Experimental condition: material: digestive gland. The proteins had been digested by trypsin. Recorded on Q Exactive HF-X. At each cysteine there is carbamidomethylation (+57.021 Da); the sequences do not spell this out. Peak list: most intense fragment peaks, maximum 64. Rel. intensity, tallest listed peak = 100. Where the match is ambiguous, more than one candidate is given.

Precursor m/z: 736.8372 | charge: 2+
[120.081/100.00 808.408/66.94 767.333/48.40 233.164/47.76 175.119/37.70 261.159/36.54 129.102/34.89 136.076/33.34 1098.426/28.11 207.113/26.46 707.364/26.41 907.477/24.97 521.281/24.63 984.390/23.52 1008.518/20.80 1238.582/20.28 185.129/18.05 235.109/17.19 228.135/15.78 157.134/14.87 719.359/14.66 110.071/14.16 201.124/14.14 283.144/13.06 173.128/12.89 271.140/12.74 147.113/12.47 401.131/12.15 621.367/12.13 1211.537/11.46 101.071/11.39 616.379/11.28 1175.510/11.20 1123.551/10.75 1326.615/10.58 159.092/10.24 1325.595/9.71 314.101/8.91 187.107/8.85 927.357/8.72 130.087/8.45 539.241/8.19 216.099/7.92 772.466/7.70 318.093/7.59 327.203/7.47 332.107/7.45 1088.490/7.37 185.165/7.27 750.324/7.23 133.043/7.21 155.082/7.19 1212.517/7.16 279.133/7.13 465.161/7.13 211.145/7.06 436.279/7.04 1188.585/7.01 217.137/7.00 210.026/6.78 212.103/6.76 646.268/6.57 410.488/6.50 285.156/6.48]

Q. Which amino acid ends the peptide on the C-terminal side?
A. R (arginine).

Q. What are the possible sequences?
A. FSDDTVTWFQAR (strong)

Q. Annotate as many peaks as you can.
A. {"120.081": "Imm-F", "808.408": "y6", "175.119": "y1", "207.113": "a2", "707.364": "y5", "907.477": "y7", "521.281": "y4", "1008.518": "y8", "1238.582": "y10", "235.109": "b2", "101.071": "Imm-Q", "1123.551": "y9", "159.092": "Imm-W", "1325.595": "y11", "318.093": "internal-SDD", "332.107": "internal-DDT", "465.161": "b4"}